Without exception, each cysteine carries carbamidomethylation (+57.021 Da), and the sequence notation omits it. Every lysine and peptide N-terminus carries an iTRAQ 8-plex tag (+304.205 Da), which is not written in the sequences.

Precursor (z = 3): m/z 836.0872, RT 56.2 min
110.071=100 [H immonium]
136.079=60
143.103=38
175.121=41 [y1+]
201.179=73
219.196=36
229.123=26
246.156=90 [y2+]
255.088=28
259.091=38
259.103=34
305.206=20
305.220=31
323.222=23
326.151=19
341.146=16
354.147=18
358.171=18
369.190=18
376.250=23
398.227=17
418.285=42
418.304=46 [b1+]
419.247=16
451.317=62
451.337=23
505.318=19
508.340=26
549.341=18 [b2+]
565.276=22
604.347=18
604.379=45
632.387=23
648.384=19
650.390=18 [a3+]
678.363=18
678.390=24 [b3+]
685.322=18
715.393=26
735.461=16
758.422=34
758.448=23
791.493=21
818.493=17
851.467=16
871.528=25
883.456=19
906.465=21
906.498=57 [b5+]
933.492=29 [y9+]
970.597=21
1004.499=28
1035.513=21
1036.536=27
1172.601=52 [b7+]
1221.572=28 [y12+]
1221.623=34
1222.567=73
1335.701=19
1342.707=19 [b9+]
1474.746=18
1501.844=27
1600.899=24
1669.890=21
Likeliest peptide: IMEIDEHIGCAMSGLIADAR
Assignment confidence: 0.99
Other possibilities: n/a
Calculated monoisotopic mass: 2505.2333 Da
Mass error: +2.6 ppm
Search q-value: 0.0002
Precursor neutral mass: 2505.240 Da

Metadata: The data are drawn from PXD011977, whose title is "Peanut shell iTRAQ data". The biological material was derived from Arachis hypogaea. Recorded for this sample: run type: fraction series; material: shell; extract: high-pH reversed-phase peptide fraction; itraq channels: mixed treatment conditions. The proteins were cleaved with trypsin. The data come from TripleTOF 5600.